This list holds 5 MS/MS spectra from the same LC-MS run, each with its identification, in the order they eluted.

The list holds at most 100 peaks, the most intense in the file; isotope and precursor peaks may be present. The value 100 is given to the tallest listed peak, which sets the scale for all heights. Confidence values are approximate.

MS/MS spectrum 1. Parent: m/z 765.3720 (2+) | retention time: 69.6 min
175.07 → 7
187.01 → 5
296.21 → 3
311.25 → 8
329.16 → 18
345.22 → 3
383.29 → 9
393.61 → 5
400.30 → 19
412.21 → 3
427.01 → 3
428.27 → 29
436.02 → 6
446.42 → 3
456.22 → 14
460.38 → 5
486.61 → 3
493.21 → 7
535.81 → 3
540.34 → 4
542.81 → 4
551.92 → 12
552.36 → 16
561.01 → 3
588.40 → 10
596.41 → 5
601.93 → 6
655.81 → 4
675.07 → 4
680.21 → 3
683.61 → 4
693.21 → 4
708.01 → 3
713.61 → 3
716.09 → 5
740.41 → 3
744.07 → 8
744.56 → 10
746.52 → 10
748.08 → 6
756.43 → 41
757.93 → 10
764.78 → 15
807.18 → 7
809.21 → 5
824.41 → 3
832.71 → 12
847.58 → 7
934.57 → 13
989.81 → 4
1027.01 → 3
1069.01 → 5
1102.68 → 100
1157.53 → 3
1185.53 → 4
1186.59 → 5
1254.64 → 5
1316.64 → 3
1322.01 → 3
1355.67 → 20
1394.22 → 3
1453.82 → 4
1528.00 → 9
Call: VNDVPASC[+57.0215]NIDAVR, 99%
Theoretical neutral mass: 1528.7304 Da; Precursor mass error: -0.6 ppm; Share of listed intensity explained: 53%; Cleavages seen: 9 of 13; From protein: Terpenoid cyclase domain-containing protein (dnl_46020, A0A975GID3); Observed mass: 1528.729 Da
Ions assigned: 1102.68 y10 | 756.43 precursor-18^2+ | 428.27 b4 | 1355.67 b13 | 400.30 a4 | 329.16 b3 | 934.57 y8 | 551.92 y10^2+ | 311.25 b3-18 | 847.58 y7 | 175.07 y1 | 460.38 y4 | 716.09 y13^2+ | 596.41 b6 | 1185.53 b11 | 345.22 y3 | 1316.64 y12 | 1157.53 a11

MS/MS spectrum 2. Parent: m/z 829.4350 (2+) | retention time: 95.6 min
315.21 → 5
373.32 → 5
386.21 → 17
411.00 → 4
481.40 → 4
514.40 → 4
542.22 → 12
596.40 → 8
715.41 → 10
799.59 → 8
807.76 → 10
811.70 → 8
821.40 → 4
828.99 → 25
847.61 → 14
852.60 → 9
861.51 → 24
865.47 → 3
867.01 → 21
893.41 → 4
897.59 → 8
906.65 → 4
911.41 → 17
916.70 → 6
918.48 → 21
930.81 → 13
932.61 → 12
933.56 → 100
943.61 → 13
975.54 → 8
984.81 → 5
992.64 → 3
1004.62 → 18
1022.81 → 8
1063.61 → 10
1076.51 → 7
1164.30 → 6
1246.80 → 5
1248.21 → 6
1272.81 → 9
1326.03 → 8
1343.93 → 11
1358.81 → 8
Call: GPSAVALSYDDPVAPAK, 90%
Theoretical neutral mass: 1656.8359 Da; Precursor mass error: +11.8 ppm; Share of listed intensity explained: 37%; Cleavages seen: 6 of 16; From protein: Large ribosomal subunit protein uL10 (rplJ, A0A975B4Y0); Observed mass: 1656.855 Da
Ions assigned: 933.56 a10 | 386.21 y4 | 943.61 b10-18 | 1343.93 b14 | 1272.81 b13 | 975.54 y9 | 596.40 b7 | 1076.51 b11 | 315.21 y3 | 1246.80 y12

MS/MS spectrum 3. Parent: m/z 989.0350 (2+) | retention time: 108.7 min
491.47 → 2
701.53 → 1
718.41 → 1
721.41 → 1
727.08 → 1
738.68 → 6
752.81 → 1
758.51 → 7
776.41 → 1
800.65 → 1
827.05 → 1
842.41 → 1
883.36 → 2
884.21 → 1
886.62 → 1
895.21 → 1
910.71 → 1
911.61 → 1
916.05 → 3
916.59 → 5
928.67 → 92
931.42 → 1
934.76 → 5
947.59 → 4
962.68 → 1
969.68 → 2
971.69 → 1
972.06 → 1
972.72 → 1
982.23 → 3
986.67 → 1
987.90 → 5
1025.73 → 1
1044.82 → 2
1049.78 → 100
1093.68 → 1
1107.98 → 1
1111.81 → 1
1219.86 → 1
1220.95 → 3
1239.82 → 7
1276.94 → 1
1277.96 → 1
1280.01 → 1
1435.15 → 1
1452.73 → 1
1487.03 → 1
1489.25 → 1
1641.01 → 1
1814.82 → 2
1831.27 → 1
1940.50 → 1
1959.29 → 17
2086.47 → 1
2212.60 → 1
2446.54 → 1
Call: VLNVVGRPVDGLGPISQEK, 90%
Theoretical neutral mass: 1976.1055 Da; Precursor mass error: -25.3 ppm; Share of listed intensity explained: 75%; Cleavages seen: 7 of 18; From protein: ATP synthase subunit beta (atpD, A0A975B4D3); Observed mass: 1976.055 Da
Ions assigned: 1049.78 b10 | 928.67 y9 | 758.51 y7 | 1239.82 y12 | 738.68 b7 | 916.59 b9-18 | 934.76 b9 | 916.05 b18^2+ | 1219.86 b12 | 1487.03 b15 | 701.53 y6

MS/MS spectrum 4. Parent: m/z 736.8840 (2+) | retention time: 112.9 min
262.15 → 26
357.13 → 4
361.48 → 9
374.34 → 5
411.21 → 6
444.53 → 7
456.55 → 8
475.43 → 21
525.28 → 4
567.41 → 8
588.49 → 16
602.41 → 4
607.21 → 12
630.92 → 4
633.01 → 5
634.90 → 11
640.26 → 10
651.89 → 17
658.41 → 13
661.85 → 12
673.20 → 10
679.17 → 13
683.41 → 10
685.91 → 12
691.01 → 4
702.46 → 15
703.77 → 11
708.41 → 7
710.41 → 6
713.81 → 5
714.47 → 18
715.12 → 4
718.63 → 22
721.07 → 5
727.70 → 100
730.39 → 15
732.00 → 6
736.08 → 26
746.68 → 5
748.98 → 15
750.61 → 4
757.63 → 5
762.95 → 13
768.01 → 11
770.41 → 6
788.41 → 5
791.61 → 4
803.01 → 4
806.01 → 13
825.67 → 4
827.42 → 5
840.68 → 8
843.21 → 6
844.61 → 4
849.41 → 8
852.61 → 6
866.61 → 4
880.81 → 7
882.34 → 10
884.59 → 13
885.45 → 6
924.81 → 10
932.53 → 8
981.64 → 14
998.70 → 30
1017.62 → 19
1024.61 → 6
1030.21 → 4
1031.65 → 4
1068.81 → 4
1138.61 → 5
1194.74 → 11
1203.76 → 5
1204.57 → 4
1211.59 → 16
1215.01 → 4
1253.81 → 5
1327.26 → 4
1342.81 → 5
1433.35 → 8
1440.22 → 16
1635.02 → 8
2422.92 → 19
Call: GLVDASDLNLNVSR, 99%
Theoretical neutral mass: 1471.7631 Da; Precursor mass error: -6.5 ppm; Share of listed intensity explained: 41%; Cleavages seen: 10 of 13; From protein: Chaperone protein HtpG (htpG, A0A975B3S0); Observed mass: 1471.753 Da
Ions assigned: 727.70 precursor-18^2+ | 998.70 b10 | 262.15 y2 | 475.43 y4 | 1017.62 y9 | 651.89 y12^2+ | 588.49 y5 | 1211.59 b12 | 702.46 y6 | 981.64 b10-17 | 658.41 b7 | 1194.74 b12-17 | 640.26 b7-18 | 361.48 y3 | 456.55 b5 | 708.41 y13^2+ | 1203.76 y11 | 357.13 a4 | 1204.57 y11 isotope | 602.41 y11^2+ | 525.28 b6-18

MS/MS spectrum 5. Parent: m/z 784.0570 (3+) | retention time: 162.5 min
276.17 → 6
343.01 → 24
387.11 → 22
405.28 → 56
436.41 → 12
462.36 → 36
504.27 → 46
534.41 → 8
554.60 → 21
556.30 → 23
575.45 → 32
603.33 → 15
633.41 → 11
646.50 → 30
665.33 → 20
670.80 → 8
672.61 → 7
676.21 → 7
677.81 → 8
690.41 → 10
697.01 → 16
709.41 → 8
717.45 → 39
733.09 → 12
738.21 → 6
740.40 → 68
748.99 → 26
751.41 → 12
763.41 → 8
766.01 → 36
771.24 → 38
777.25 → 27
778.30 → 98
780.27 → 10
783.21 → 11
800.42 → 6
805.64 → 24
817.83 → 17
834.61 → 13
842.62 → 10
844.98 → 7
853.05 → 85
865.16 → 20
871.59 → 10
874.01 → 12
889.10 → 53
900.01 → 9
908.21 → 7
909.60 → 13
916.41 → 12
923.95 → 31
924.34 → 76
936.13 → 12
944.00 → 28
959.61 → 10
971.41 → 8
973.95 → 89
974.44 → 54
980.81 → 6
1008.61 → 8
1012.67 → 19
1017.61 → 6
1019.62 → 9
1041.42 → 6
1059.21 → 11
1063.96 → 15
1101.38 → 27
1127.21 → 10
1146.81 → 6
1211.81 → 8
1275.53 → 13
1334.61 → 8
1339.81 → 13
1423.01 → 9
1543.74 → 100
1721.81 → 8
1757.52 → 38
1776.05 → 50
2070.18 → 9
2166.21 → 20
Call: FGVSAAAPVAMMAAGTEAAAAVEEK, 98%
Theoretical neutral mass: 2349.1345 Da; Precursor mass error: +6.3 ppm; Share of listed intensity explained: 45%; Cleavages seen: 13 of 24; From protein: Large ribosomal subunit protein bL12 (rplL, A0A975B4V0); Observed mass: 2349.149 Da
Ions assigned: 778.30 precursor-18^3+ | 973.95 b22^2+ | 853.05 b19^2+ | 924.34 b21^2+ | 740.40 y15^2+ | 405.28 y3 | 1776.05 b20 | 504.27 y4 | 717.45 y7 | 462.36 b5 | 575.45 y5 | 646.50 y6 | 865.16 y18-18^2+ | 817.83 b18^2+ | 909.60 y19^2+ | 936.13 y20-18^2+ | 436.41 b10^2+ | 874.01 y18^2+ | 871.59 b10 | 980.81 y21^2+ | 800.42 b9 | 276.17 y2 | 1146.81 y12

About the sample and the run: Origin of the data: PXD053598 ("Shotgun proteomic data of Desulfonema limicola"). The biological material was derived from Desulfonema limicola str. Jadebusen. Conditions of this sample: strain: Jadebusen; material: cells; extract: whole-cell urea/thiourea lysate, tryptic in-solution digest (shotgun). The peptides come from proteins digested with trypsin. Instrument of acquisition: Bruker Daltonics amaZon series. Fragment tolerance: 0.5 m/z.